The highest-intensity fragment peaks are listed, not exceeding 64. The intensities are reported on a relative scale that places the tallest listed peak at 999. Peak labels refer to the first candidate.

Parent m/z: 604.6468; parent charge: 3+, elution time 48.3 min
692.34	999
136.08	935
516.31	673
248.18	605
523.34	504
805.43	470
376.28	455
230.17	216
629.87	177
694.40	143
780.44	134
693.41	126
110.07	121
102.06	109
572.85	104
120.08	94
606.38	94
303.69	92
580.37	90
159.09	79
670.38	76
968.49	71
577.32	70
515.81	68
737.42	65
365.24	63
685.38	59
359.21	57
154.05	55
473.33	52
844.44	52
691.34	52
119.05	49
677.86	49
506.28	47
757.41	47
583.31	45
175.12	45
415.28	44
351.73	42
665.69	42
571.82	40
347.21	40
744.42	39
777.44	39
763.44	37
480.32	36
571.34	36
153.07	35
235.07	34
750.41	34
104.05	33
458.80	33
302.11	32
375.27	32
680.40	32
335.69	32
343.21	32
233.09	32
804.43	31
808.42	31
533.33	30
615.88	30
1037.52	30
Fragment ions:
imm(E)	102.06
imm(M)	104.05
imm(F)	120.08
imm(Y)	136.08
intact tag	230.17
internal SM(+15.99)	235.07
y3-CH4SO++	303.69
y3++	335.69
b1+	359.21
y1+	376.28
b2+	506.28
y2+	523.34
b3+	577.32
prec-CH4SO+++	583.31
y3-CH4SO+	606.38
y3+	670.38
b4+	692.34
y4-CH4SO+	693.41
y4+	757.41
a5+	777.44
y5-CH4SO+	780.44
b5+	805.43
y5+	844.44
b6+	968.49
b7-H2O+	1037.52
Best candidate: (+229.16)-EFADIYSSM(+15.99)FK(+229.16)
ID confidence: 99%
Modifications: a TMT 6/10/11-plex tag on the N-terminus, oxidation on M9 and a TMT 6/10/11-plex tag on K11; Formula: C78[13C]8H128N14[15N]2O24S; Mass error: -1.7 ppm; Intensity explained: 60%; Backbone bonds with an ion: 10 of 10; Source protein: Elongation factor 2 (EF2, I0CF14); Position in protein: 230-240; Observed mass: 1810.919 Da; Order taken from the database: none

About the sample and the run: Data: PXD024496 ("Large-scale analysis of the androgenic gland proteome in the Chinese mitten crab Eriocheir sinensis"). The sample is from Eriocheir sinensis. Recorded for this sample: material: androgenic gland. Proteolytic enzyme: trypsin. Fragment spectra were generated by HCD and measured on Q Exactive HF.